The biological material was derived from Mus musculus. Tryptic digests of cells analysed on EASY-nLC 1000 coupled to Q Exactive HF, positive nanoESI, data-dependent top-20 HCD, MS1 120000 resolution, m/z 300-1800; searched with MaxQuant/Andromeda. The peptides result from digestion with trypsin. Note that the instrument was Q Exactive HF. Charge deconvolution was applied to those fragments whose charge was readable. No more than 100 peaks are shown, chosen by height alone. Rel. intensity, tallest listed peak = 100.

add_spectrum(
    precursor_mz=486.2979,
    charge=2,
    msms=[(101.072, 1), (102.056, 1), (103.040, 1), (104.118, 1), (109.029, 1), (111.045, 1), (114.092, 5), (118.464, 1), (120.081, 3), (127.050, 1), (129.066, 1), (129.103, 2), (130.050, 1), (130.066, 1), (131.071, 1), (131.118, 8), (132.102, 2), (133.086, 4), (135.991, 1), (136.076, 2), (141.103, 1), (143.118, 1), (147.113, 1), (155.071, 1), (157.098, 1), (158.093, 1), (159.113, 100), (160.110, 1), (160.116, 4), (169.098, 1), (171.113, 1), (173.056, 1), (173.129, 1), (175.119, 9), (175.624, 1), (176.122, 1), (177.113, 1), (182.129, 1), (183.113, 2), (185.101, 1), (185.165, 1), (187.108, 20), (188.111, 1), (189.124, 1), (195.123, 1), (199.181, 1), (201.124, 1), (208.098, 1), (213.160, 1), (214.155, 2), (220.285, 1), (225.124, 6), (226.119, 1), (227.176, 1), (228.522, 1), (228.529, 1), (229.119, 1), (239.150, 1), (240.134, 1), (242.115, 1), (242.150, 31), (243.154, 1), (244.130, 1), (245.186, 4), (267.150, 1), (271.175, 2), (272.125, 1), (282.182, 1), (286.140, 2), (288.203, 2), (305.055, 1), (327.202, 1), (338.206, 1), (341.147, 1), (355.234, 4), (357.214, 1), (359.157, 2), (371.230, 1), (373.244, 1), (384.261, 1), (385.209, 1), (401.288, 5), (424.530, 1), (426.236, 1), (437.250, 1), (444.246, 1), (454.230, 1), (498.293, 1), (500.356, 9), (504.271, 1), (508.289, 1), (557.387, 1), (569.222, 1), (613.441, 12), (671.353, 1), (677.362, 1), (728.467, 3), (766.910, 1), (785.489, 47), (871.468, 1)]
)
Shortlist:
1. SVGDIVLLR (prob. 99%)
Modified residues: none; Elemental formula: C43H78N12O13; Matched intensity: 71%; Bonds covered: 7 of 8; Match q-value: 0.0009; Species: Mus musculus; Neutral mass: 970.581 Da; Specificity: one end was not made by the enzyme; Order not shown by the fragments: S1-V2
Labelled peaks: 129.103 (VG-28 internal), 157.098 (VG internal), 158.093 (y1-17), 159.113 (a2), 160.116 (a2 iso1), 169.098 (b2-18), 173.056 (GD internal), 175.119 (y1), 176.122 (y1 iso1), 185.165 (IV-28 internal), 187.108 (b2), 188.111 (b2 iso1), 199.181 (LL-28 internal), 201.124 (DI-28 internal), 213.160 (IV internal), 226.119 (b3-18), 227.176 (LL internal), 229.119 (DI internal), 244.130 (b3), 271.175 (y2-17), 272.125 (VGD internal), 286.140 (GDI internal), 288.203 (y2), 341.147 (b4-18), 359.157 (b4), 384.261 (y3-17), 385.209 (VGDI internal), 401.288 (y3), 454.230 (b5-18), 500.356 (y4), 613.441 (y5), 728.467 (y6), 785.489 (y7)